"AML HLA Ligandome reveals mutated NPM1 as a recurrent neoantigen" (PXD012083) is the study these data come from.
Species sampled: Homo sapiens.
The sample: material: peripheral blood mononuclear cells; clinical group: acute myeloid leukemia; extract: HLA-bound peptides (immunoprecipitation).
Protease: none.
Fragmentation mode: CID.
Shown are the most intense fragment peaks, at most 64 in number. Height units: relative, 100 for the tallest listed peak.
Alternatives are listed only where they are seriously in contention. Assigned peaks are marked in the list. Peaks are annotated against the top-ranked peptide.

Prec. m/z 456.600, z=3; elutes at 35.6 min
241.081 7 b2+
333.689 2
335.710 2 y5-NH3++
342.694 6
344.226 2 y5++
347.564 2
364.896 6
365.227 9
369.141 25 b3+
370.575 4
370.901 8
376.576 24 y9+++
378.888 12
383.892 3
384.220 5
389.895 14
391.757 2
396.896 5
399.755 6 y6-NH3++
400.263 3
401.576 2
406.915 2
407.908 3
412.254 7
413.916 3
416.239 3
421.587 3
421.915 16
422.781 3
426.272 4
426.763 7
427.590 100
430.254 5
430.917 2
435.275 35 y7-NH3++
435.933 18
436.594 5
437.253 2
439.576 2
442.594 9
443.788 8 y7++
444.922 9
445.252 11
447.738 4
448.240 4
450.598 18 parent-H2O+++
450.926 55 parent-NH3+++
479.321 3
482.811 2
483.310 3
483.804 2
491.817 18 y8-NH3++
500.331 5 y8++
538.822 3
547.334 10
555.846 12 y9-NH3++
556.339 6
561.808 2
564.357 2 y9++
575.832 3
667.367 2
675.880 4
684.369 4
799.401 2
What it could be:
1) (pyro)-QEQIAKRRRLS - probable, 90%
Modified residues: cyclisation to pyroglutamate on the N-terminus | Formula: C57H102N22O17 | Calculated monoisotopic mass: 1366.7793 Da | Cleavages seen: 4 of 10 | Source protein: Small ribosomal subunit protein eS6 (RPS6, P62753) | Position in protein: 225-235 | Precursor neutral mass: 1366.778 Da | Order taken from the database: Q1-E2, A5-K6, R7-S11